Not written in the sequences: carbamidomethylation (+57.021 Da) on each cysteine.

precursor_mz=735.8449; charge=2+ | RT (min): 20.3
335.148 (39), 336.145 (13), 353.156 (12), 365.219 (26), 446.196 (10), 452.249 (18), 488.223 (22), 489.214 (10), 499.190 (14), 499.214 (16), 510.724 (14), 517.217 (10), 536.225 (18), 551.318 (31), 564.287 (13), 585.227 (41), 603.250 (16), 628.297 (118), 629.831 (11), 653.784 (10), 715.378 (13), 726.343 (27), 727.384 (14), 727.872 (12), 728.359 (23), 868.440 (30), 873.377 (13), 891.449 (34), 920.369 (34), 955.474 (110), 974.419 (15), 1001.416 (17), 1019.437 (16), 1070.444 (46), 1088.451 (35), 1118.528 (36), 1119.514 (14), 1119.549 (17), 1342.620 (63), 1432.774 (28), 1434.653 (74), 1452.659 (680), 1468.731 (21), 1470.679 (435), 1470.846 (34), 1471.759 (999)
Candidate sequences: {"QSHYSSTEVSFAK": 0.99}
PTMs: none
Theoretical neutral mass: 1469.6787 Da
Precursor error: -2.3 ppm
Matched intensity: 32%
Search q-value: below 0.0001
Observed mass: 1469.675 Da
Annotated peaks: 365.22: y3+, 452.25: y4+, 551.32: y5+, 868.44: y8+, 955.47: y9+, 1118.53: y10+, 628.30: y11++, 1342.62: y12+, 353.16: b3+, 603.25: b5+, 920.37: b8+, 1019.44: b9+, 335.15: b3-H2O+, 499.19: b4-NH3+, 1001.42: b9-H2O+, 1088.45: b10-H2O+, 653.78: b12-H2O++, 1470.68: precursor+

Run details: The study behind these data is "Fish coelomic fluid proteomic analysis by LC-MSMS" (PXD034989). Peptides were produced with trypsin as the protease. The spectra were recorded on timsTOF Pro.